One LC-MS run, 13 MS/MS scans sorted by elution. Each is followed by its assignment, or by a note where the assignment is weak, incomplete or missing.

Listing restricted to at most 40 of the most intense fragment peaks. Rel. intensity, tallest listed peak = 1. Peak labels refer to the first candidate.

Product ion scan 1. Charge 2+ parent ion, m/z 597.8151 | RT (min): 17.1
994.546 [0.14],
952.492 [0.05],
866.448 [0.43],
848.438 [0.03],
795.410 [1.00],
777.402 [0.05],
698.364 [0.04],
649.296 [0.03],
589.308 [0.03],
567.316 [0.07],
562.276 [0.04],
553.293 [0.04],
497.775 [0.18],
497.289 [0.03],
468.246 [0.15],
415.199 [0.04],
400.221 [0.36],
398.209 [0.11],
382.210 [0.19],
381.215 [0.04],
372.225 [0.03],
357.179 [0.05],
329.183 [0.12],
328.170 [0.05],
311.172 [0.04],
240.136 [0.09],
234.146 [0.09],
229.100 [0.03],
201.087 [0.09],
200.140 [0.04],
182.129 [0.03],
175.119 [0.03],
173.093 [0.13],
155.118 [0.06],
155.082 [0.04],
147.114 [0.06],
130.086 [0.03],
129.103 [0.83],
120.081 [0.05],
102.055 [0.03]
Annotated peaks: 147.11 y(1), 234.15 y(2), 381.22 y(3), 468.25 y(4), 567.32 y(5), 698.36 y(6), 795.41 y(7), 398.21 y(7)++, 866.45 y(8), 994.55 y(9), 497.78 y(9)++, 201.09 b(2), 329.18 b(3), 400.22 b(4), 129.10 y(1)-H2O, 130.09 y(1)-NH3, 777.40 y(7)-H2O, 848.44 y(8)-H2O, 553.29 y(10)-H2O++, 311.17 b(3)-H2O, 382.21 b(4)-H2O, 240.14 b(5)-H2O++, 173.09 a(2), 372.23 a(4), 200.14 internal-KA, 229.10 internal-PM, 328.17 internal-PMV, 102.06 imm E, 120.08 imm F
Putative peptide: AEKAPMVSFSK [confident]

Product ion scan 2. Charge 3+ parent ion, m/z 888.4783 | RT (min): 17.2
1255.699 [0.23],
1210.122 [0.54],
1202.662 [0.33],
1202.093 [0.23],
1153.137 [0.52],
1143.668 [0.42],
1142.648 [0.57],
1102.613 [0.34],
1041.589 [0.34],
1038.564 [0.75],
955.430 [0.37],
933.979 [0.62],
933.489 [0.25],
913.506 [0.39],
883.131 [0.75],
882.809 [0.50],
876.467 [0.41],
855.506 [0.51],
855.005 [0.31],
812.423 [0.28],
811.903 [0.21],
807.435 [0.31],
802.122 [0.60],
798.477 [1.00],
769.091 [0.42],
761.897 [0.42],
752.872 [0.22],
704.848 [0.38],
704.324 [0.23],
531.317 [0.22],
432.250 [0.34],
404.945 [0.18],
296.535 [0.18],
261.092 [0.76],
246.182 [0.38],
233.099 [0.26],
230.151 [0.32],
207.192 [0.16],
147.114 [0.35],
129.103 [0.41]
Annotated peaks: 147.11 y(1), 246.18 y(2), 432.25 y(4), 531.32 y(5), 798.48 y(8), 913.51 y(9), 1041.59 y(10), 1142.65 y(11), 855.01 y(16)++, 261.09 b(2), 704.32 b(6), 955.43 b(8), 704.85 b(12)++, 811.90 b(14)++, 933.49 b(16)++, 129.10 y(1)-H2O, 752.87 b(13)-NH3++, 233.10 a(2), 882.81 precursor-NH3+++, 230.15 internal-TK, 855.51 y(16)++ isotope
Putative peptide: MEVTKDNHPVEKLTKDPAVVGEVK [confident]

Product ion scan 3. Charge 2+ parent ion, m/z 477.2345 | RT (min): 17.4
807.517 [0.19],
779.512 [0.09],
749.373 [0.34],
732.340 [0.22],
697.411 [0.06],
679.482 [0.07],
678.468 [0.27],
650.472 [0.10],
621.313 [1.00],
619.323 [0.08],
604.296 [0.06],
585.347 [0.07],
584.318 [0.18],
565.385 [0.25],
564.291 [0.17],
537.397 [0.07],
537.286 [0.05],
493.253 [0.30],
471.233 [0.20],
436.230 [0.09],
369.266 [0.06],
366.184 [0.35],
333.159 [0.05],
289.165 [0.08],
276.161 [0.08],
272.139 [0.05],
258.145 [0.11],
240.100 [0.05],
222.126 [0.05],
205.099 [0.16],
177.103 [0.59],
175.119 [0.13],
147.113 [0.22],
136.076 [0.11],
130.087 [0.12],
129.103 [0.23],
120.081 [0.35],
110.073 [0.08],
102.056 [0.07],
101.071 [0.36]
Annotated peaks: 175.12 y(1), 289.17 y(2), 436.23 y(3), 493.25 y(4), 564.29 y(5), 621.31 y(6), 749.37 y(7), 205.10 b(2), 333.16 b(3), 272.14 y(2)-NH3, 732.34 y(7)-NH3, 177.10 a(2), 101.07 imm Q, 120.08 imm F
Putative peptide: GFQGAGFNR [confident]

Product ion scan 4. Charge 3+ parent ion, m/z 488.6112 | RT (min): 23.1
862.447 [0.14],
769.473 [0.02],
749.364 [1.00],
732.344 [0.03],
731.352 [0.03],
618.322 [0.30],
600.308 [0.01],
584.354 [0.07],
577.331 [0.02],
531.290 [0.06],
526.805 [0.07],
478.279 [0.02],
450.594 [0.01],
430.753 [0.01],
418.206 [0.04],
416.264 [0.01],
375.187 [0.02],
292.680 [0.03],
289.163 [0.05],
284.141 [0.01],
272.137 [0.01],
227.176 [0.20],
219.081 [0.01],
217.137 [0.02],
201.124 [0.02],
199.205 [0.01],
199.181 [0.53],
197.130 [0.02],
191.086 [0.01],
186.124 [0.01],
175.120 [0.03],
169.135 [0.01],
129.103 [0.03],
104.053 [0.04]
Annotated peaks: 175.12 y(1), 416.26 y(4), 584.35 y(6), 292.68 y(6)++, 769.47 y(8), 478.28 y(9)++, 526.81 y(10)++, 577.33 y(11)++, 450.59 y(13)+++
Putative peptide: NPVTPWGKPALGAR [probable]

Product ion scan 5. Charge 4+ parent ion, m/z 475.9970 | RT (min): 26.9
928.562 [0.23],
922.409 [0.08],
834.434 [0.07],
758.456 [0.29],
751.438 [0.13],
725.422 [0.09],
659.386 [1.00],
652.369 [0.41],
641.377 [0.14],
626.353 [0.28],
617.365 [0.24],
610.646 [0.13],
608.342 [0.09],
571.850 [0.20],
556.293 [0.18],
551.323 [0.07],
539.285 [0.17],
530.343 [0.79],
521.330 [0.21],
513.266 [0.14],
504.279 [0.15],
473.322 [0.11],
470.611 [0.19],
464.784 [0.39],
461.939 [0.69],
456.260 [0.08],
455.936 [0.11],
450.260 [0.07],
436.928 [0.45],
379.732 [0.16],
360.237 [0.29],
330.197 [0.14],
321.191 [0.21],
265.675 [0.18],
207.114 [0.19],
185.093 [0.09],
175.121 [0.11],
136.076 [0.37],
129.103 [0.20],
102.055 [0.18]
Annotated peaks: 175.12 y(1), 504.28 y(4), 617.37 y(5), 556.29 y(13)+++, 610.65 y(14)+++, 207.11 a(2), 102.06 imm E, 136.08 imm Y
Putative peptide: AYDNYREPFKLESLR [probable]

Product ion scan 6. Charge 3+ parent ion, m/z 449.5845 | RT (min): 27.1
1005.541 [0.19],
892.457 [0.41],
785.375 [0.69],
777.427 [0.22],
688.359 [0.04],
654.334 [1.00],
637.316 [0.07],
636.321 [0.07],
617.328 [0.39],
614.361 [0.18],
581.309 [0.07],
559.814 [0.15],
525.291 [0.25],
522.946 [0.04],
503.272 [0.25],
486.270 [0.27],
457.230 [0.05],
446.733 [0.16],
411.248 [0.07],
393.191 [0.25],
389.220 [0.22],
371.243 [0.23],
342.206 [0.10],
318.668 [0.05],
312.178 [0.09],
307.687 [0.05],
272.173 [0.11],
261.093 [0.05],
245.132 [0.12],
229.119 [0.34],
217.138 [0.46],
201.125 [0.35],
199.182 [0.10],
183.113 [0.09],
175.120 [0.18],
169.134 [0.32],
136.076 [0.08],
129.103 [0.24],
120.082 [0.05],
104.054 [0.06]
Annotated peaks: 175.12 y(1), 272.17 y(2), 371.24 y(3), 486.27 y(4), 614.36 y(5), 307.69 y(5)++, 777.43 y(6), 389.22 y(6)++, 892.46 y(7), 446.73 y(7)++, 1005.54 y(8), 503.27 y(8)++, 559.81 y(9)++, 617.33 y(10)++, 229.12 b(2), 342.21 b(3), 201.13 a(2), 457.23 internal-DIID, 136.08 imm Y
Putative peptide: IDIIDYKDVPR [confident]

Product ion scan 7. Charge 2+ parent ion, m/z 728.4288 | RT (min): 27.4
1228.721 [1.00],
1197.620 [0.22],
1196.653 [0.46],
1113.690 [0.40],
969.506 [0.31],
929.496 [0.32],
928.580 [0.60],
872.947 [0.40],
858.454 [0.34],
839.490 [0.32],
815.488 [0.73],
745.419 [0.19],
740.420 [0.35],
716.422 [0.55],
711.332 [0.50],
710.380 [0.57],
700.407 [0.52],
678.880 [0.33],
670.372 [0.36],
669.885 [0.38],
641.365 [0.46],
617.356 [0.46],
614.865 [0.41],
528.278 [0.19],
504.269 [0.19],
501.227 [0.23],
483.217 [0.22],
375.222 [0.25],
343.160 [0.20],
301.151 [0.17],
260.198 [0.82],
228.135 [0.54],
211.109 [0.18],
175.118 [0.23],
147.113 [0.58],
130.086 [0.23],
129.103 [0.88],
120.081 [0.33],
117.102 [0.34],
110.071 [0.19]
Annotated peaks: 147.11 y(1), 260.20 y(2), 375.22 y(3), 504.27 y(4), 617.36 y(5), 716.42 y(6), 815.49 y(7), 928.58 y(8), 1113.69 y(10), 1228.72 y(11), 614.87 y(11)++, 228.14 b(2), 343.16 b(3), 528.28 b(5), 641.37 b(6), 740.42 b(7), 839.49 b(8), 1196.65 b(11), 129.10 y(1)-H2O, 130.09 y(1)-NH3, 669.89 y(12)-H2O++, 670.37 y(12)-NH3++, 211.11 b(2)-NH3, 301.15 internal-DGK
Putative peptide: VQDGKIVVLEDLK [confident]

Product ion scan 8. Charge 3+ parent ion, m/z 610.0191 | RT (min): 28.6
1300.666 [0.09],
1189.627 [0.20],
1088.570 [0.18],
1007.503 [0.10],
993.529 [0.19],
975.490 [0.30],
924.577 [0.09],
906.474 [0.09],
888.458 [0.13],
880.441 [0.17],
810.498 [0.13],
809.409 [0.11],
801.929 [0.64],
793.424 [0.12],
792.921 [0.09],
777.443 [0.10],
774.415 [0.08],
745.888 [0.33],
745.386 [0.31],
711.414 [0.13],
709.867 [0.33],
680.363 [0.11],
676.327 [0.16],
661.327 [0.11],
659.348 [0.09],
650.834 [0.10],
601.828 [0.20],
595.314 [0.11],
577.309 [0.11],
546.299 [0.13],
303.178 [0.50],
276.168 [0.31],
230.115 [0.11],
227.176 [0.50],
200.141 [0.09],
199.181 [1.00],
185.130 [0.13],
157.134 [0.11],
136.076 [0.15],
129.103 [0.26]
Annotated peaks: 276.17 y(2), 676.33 y(6), 711.41 b(7), 810.50 b(8), 888.46 y(8)-NH3, 595.31 b(6)-NH3
Putative peptide: RLGLDGVVLTKLDGDTR [probable]

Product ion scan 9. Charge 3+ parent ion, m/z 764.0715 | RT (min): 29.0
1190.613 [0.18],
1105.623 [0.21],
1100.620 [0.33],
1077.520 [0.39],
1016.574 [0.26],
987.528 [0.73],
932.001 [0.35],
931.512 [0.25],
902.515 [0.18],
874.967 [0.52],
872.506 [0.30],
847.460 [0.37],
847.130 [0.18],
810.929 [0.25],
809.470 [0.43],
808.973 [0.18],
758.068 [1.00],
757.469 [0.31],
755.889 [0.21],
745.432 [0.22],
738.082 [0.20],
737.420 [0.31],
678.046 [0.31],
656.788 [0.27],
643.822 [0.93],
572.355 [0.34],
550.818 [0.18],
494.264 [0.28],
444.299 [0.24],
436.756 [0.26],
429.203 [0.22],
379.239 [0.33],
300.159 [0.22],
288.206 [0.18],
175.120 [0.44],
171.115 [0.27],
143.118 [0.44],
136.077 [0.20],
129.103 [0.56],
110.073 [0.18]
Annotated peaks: 175.12 y(1), 288.21 y(2), 810.93 y(14)++, 874.97 y(15)++, 931.51 y(16)++, 1016.57 y(18)++, 678.05 y(18)+++, 429.20 b(4), 1077.52 b(9), 758.07 precursor-H2O+++, 300.16 internal-EGL, 136.08 imm Y
Putative peptide: EEGLIKDYEVIDDGKQGIIR [probable]

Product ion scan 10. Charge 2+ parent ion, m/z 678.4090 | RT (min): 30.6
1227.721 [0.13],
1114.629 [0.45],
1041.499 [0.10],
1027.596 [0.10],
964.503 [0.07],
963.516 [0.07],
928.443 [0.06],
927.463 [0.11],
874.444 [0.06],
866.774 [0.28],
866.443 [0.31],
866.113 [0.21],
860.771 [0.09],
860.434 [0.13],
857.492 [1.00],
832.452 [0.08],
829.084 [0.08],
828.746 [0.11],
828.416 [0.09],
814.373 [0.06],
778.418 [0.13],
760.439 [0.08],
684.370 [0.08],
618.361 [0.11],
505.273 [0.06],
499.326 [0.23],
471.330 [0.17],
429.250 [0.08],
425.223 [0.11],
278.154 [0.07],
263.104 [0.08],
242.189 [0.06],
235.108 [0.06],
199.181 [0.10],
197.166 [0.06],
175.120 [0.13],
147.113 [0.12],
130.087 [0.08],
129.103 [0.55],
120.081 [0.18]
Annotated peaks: 175.12 y(1), 760.44 y(6), 857.49 y(7), 429.25 y(7)++, 1027.60 y(9), 1114.63 y(10), 1227.72 y(11), 242.19 b(2), 499.33 b(5), 471.33 a(5), 120.08 imm F
Putative peptide: KLSGLPPEVFLR [confident]

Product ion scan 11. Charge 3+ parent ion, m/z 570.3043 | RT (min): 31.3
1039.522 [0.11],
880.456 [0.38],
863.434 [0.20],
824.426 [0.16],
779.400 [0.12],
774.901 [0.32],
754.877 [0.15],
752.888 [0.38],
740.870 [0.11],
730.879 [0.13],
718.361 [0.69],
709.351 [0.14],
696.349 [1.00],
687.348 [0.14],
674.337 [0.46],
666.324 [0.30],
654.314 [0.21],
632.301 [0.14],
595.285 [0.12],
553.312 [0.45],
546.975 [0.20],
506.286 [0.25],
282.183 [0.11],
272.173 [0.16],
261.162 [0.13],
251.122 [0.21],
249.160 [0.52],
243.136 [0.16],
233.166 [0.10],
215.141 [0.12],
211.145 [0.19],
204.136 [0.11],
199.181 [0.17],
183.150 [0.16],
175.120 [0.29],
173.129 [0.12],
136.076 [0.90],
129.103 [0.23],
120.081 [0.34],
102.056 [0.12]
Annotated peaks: 175.12 y(1), 272.17 y(2), 506.29 y(4), 824.43 y(7), 1039.52 y(9), 120.08 imm F
Putative peptide: AGLPLAFSQGFNPHPR [probable]

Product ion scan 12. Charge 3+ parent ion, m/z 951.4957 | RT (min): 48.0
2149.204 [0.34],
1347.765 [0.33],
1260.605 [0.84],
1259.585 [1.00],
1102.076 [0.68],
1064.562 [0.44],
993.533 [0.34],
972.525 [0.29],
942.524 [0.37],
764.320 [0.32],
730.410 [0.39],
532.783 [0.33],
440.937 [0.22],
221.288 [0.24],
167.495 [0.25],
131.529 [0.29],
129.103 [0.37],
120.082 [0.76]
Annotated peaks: 730.41 y(7), 972.53 y(9), 1259.59 y(12), 993.53 b(9), 1064.56 b(10), 532.78 b(10)++, 1347.77 b(13), 129.10 y(1)-H2O, 120.08 imm F
Putative peptide: FYKQGNLAAALLGFVGDDNQGLNGLEK [possible]

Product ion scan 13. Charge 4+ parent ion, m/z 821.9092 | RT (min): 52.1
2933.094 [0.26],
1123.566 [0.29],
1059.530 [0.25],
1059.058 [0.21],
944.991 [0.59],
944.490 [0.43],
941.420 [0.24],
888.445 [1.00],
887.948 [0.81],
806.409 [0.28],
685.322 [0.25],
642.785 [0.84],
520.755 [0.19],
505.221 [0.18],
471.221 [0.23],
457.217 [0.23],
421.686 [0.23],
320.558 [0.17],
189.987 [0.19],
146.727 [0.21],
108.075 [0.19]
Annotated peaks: 887.95 y(15)++, 944.49 y(16)++, 421.69 b(6)++, 941.42 b(7), 471.22 b(7)++, 520.76 b(8)++, 642.79 b(10)++, 888.45 y(15)++ isotope, 944.99 y(16)++ isotope
Putative peptide: M(ox)M(ox)IDRYVVEDLLGQLELSFKDGETHWK [possible]

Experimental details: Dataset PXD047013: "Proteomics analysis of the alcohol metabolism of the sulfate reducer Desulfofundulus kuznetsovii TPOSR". The sample originates from Desulfofundulus sp. TPOSR. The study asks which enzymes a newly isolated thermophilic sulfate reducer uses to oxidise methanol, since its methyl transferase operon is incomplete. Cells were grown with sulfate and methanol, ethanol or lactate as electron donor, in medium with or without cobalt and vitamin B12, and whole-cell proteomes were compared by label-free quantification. Sample details: strain: TPOSR (DSM 110707); genome: GCF_011393055.1; material: cells; treatment: lactate (20 mM) as electron donor; time: mid-exponential phase. Protease: trypsin. The mass spectrometer used was Orbitrap Exploris 480, with HCD as the fragmentation method.